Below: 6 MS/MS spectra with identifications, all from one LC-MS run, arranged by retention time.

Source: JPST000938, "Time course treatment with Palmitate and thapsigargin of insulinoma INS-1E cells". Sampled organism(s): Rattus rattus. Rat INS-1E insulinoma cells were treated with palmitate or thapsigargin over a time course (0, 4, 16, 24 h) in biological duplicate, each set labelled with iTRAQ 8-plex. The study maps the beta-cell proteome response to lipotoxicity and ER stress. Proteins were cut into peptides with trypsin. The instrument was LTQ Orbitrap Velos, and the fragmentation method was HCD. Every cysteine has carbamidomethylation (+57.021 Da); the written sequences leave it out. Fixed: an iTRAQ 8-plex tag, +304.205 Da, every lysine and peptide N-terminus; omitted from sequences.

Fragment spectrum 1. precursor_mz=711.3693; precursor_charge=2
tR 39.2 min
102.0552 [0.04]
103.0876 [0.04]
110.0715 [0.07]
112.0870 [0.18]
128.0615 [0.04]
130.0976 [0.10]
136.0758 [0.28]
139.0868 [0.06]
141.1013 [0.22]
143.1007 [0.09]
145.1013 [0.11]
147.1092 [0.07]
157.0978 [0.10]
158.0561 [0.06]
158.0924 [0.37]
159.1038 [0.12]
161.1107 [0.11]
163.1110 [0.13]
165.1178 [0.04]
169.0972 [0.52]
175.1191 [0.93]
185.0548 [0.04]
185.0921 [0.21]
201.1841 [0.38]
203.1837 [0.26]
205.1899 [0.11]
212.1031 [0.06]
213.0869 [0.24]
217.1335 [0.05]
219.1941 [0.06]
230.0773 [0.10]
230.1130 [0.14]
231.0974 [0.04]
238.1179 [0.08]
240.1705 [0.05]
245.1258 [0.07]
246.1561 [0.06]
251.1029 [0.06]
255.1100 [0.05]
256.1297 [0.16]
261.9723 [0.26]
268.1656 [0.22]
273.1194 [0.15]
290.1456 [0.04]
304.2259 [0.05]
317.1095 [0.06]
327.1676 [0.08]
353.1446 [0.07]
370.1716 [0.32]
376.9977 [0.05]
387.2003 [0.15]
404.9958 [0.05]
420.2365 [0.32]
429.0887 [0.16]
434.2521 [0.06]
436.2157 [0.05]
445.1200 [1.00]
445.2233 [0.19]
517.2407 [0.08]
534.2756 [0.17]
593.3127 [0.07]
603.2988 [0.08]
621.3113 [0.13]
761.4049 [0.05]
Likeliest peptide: DNSPAVFPDR
Certainty: secure
Next best: none
Mods: only the fixed ones
Elemental formula: C55[13C]7H96N17[15N]O20
Monoisotopic mass: 1420.7253 Da
Intensity explained: 36%
Protein: RNA polymerase II subunit A C-terminal domain phosphatase (Ctdp1, A0A0G2K0J7)
Order not fixed by the main ion series: P4-F7
Fragment annotation:
* 112.0870 = Imm-R-17
* 158.0924 = y_1-17
* 175.1191 = y_1
* 238.1179 = internal SPA-18
* 256.1297 = internal SPA
* 268.1656 = internal PAV
* 273.1194 = y_2-17
* 290.1456 = y_2
* 370.1716 = y_3-17
* 387.2003 = y_3
* 420.2365 = b_1
* 436.2157 = y_8-17^2+
* 517.2407 = b_2-17
* 534.2756 = b_2
* 593.3127 = a_3
* 603.2988 = b_3-18
* 621.3113 = b_3

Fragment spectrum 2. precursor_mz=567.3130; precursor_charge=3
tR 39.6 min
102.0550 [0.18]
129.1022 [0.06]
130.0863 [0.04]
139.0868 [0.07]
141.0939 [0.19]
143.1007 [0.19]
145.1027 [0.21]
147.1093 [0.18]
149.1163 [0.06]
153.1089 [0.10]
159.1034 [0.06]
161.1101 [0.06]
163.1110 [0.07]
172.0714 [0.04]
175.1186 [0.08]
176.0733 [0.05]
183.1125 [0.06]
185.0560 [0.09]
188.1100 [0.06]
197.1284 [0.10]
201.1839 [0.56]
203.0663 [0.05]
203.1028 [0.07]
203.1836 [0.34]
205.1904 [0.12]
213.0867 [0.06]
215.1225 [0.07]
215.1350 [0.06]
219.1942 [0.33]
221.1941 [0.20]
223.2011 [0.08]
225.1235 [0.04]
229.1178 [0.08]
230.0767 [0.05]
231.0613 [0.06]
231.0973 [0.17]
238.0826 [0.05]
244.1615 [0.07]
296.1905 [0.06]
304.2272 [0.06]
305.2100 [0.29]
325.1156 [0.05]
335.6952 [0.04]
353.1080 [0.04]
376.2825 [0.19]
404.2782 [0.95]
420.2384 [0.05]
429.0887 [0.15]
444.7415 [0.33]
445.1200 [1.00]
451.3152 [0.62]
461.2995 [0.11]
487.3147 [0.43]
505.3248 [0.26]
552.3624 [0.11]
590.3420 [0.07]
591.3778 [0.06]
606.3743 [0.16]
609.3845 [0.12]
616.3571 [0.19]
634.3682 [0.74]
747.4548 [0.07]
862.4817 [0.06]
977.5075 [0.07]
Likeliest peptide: VTEIDDNGTK
Certainty: secure
Next best: none
Mods: only the fixed ones
Elemental formula: C58[13C]14H122N18[15N]2O26
Monoisotopic mass: 1698.9250 Da
Intensity explained: 43%
Protein: Marker of proliferation Ki-67 (Mki67, D4A0Y6)
Order not fixed by the main ion series: none
Fragment annotation:
* 102.0550 = Imm-E
* 296.1905 = y_3-18^2+
* 305.2100 = intact tag
* 376.2825 = a_1
* 404.2782 = b_1
* 451.3152 = y_1
* 487.3147 = b_2-18
* 505.3248 = b_2
* 552.3624 = y_2
* 591.3778 = y_3-18
* 606.3743 = a_3
* 609.3845 = y_3
* 616.3571 = b_3-18
* 634.3682 = b_3
* 747.4548 = b_4
* 862.4817 = b_5
* 977.5075 = b_6

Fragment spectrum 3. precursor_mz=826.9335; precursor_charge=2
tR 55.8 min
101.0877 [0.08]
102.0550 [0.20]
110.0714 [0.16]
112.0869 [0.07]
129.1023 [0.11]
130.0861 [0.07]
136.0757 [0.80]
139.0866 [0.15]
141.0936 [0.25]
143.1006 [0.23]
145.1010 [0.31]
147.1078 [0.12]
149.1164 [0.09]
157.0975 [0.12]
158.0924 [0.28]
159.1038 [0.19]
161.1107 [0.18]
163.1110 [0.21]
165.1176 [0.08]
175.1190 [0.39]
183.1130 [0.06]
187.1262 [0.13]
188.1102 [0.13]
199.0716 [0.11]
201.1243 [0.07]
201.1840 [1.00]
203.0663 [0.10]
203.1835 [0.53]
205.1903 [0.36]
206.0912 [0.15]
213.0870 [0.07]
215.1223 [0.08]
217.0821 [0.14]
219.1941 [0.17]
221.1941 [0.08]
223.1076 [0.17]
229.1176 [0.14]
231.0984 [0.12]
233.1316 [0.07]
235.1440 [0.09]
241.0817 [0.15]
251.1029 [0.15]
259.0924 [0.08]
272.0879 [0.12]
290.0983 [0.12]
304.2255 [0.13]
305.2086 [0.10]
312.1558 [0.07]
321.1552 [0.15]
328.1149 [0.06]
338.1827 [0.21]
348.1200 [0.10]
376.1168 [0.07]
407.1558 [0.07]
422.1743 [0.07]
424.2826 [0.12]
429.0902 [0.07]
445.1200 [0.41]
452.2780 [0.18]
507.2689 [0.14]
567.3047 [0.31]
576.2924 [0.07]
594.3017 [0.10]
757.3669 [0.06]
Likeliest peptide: FDTEEEFK
Certainty: probable
Next best: none
Mods: only the fixed ones
Elemental formula: C61[13C]14H113N15[15N]2O24
Monoisotopic mass: 1651.8555 Da
Intensity explained: 8%
Protein: Arginine--tRNA ligase, cytoplasmic (Rars1, P40329)
Order not fixed by the main ion series: T3-K8
Fragment annotation:
* 102.0550 = Imm-E
* 305.2086 = intact tag
* 424.2826 = a_1
* 452.2780 = b_1
* 567.3047 = b_2

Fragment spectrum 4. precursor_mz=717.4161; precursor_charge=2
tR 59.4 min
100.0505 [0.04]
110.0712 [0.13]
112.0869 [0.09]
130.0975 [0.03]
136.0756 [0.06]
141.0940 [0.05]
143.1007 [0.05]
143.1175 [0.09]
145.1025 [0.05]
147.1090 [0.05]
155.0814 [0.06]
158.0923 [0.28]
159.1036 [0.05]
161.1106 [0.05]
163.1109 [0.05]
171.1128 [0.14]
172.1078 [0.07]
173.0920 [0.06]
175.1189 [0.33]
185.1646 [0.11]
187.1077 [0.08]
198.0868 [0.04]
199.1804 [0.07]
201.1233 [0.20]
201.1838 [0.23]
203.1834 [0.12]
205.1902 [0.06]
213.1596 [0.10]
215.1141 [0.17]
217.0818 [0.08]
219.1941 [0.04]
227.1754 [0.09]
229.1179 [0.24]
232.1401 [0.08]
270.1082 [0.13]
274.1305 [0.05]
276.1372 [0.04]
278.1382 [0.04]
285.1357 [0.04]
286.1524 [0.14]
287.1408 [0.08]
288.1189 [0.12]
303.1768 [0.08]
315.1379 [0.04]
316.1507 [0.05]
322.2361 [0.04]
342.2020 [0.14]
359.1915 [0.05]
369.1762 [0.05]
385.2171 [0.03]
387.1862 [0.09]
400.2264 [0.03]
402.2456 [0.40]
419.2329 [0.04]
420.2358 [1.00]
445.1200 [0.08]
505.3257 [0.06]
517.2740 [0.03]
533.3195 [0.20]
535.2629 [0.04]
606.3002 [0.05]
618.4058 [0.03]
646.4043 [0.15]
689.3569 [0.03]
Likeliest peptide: DILVATDVAGR
Certainty: secure
Next best: none
Mods: only the fixed ones
Elemental formula: C55[13C]7H108N17[15N]O20
Monoisotopic mass: 1432.8192 Da
Intensity explained: 63%
Protein: Probable ATP-dependent RNA helicase DDX23 (Ddx23, A6KC96)
Order not fixed by the main ion series: A5-T6
Fragment annotation:
* 112.0869 = Imm-R-17
* 143.1175 = internal VA-28
* 155.0814 = internal AT-18
* 158.0923 = y_1-17
* 171.1128 = internal VA
* 173.0920 = internal AT
* 175.1189 = y_1
* 185.1646 = internal LV-28
* 199.1804 = internal IL-28
* 213.1596 = internal LV
* 215.1141 = y_2-17
* 217.0818 = internal TD
* 227.1754 = internal IL
* 232.1401 = y_2
* 270.1082 = internal ATD-18
* 286.1524 = y_3-17
* 288.1189 = internal ATD
* 303.1768 = y_3
* 316.1507 = internal TDV
* 385.2171 = y_4-17
* 387.1862 = internal VATD
* 402.2456 = y_4
* 420.2358 = b_1
* 505.3257 = a_2
* 517.2740 = y_5
* 533.3195 = b_2
* 618.4058 = a_3
* 646.4043 = b_3
* 689.3569 = y_7

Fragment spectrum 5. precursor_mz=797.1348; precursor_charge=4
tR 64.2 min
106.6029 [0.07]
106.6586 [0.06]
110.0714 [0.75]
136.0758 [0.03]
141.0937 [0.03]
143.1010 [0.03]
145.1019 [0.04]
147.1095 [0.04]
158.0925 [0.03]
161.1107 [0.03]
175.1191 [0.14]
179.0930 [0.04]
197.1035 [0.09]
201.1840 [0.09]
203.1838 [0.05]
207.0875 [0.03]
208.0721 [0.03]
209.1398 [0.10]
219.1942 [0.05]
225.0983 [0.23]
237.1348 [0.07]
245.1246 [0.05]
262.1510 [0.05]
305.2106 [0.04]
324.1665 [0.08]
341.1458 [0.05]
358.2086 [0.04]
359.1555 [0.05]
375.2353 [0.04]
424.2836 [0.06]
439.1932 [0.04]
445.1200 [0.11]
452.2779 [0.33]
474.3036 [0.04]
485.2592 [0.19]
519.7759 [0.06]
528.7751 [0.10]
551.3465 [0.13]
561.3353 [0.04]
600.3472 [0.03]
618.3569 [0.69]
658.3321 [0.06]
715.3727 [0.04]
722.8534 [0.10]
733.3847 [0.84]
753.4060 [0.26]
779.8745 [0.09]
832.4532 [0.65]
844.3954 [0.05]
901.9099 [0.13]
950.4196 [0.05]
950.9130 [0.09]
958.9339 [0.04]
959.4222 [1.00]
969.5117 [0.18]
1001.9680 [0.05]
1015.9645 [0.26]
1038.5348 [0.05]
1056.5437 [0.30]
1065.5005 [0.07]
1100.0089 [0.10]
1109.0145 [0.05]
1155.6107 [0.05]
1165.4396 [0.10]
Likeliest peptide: FVSDERYNENEDDLVSHVDGSVISR
Certainty: secure
Next best: none
Mods: only the fixed ones
Elemental formula: C128[13C]7H209N38[15N]O50
Monoisotopic mass: 3184.5216 Da
Intensity explained: 89%
Protein: Nectin-3 (Nectin3, A6IQW8)
Order not fixed by the main ion series: S3-D4, E5-R6, Y7-N8
Fragment annotation:
* 110.0714 = Imm-H
* 136.0758 = Imm-Y
* 158.0925 = y_1-17
* 175.1191 = y_1
* 197.1035 = internal SH-28
* 207.0875 = internal SH-18
* 209.1398 = internal HV-28
* 225.0983 = internal SH
* 237.1348 = internal HV
* 245.1246 = y_2-17
* 262.1510 = y_2
* 305.2106 = intact tag
* 324.1665 = internal VSH
* 358.2086 = y_3-17
* 359.1555 = internal VDGS
* 375.2353 = y_3
* 424.2836 = a_1
* 439.1932 = internal SHVD
* 452.2779 = b_1
* 474.3036 = y_4
* 485.2592 = y_9^2+
* 519.7759 = b_6^2+
* 528.7751 = y_10^2+
* 551.3465 = b_2
* 561.3353 = y_5
* 600.3472 = y_6-18
* 618.3569 = y_6
* 658.3321 = b_8^2+
* 715.3727 = y_7-18
* 722.8534 = b_9^2+
* 733.3847 = y_7
* 753.4060 = b_4
* 779.8745 = b_10^2+
* 832.4532 = y_8
* 844.3954 = b_11^2+
* 901.9099 = b_12^2+
* 950.4196 = b_13-18^2+
* 950.9130 = b_13-17^2+
* 959.4222 = b_13^2+
* 969.5117 = y_9
* 1015.9645 = b_14^2+
* 1056.5437 = y_10
* 1065.5005 = b_15^2+
* 1100.0089 = b_16-18^2+
* 1109.0145 = b_16^2+
* 1155.6107 = y_11

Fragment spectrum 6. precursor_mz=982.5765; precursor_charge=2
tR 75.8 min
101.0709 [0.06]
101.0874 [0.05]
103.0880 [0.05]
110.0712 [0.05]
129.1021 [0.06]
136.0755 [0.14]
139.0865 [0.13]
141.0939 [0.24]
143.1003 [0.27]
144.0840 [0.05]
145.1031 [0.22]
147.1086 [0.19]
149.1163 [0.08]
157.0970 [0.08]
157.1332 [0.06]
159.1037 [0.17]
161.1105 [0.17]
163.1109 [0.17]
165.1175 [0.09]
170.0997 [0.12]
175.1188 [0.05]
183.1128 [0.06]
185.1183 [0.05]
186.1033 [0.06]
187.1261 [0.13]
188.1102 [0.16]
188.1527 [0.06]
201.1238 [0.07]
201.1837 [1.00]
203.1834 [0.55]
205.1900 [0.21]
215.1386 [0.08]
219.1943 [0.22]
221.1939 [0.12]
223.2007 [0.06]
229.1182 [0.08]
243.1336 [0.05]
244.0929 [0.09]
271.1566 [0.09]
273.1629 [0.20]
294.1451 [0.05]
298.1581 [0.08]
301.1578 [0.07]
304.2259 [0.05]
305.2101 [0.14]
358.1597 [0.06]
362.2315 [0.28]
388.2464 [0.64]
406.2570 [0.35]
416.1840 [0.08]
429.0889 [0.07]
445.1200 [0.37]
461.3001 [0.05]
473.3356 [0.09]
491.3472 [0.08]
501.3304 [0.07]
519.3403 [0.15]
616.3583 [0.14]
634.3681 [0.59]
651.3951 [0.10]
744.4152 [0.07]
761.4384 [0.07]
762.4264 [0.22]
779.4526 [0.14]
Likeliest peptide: TLDQKLEDIALP
Certainty: probable
Next best: none
Mods: only the fixed ones
Elemental formula: C74[13C]14H150N20[15N]2O27
Monoisotopic mass: 1963.1451 Da
Intensity explained: 19%
Protein: Syntaxin-binding protein 2 (Stxbp2, Q62753)
Order not fixed by the main ion series: K5-P12
Fragment annotation:
* 101.0709 = Imm-Q
* 305.2101 = intact tag
* 406.2570 = b_1
* 491.3472 = a_2
* 501.3304 = b_2-18
* 519.3403 = b_2
* 616.3583 = b_3-18
* 634.3681 = b_3
* 744.4152 = b_4-18
* 762.4264 = b_4